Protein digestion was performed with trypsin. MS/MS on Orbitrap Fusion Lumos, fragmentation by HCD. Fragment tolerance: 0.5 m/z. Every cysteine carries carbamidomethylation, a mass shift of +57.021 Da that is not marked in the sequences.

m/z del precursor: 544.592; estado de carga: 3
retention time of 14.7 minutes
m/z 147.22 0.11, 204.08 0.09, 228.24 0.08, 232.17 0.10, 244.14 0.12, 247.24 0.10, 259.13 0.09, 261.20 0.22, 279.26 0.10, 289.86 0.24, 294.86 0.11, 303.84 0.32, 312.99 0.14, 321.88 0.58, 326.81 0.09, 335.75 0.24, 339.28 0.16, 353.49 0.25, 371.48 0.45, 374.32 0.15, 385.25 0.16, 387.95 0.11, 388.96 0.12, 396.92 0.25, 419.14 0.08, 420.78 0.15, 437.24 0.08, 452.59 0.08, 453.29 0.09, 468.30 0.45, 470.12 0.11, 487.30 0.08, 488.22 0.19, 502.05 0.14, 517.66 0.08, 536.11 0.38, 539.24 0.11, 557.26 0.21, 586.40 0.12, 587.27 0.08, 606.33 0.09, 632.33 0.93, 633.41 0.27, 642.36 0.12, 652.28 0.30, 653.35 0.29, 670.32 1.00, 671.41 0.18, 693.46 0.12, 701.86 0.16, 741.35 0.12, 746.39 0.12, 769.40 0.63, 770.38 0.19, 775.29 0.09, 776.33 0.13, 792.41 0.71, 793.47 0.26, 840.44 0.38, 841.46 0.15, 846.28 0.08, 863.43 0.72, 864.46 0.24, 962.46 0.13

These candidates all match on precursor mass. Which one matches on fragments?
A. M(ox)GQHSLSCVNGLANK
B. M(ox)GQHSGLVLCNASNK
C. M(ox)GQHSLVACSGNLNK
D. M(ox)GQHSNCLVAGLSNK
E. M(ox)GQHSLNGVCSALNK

M(ox)GQHSLVACSGNLNK, option C. Matches (b and y ions) = 9 for A, 9 for B, 18 for C, 10 for D and 11 for E.

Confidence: 99%
Peak annotations: [(147.22, "y1"), (261.20, "y2"), (374.32, "y3"), (488.22, "y4"), (632.33, "y6"), (792.41, "y7"), (396.92, "y7++"), (863.43, "y8"), (962.46, "y9"), (470.12, "b4"), (557.26, "b5"), (279.26, "b5++"), (670.32, "b6"), (335.75, "b6++"), (769.40, "b7"), (385.25, "b7++"), (840.44, "b8"), (420.78, "b8++"), (244.14, "y2-NH3"), (539.24, "b5-H2O"), (652.28, "b6-H2O"), (633.41, "y6 isotope"), (671.41, "b6 isotope"), (770.38, "b7 isotope"), (793.47, "y7 isotope"), (841.46, "b8 isotope"), (864.46, "y8 isotope")]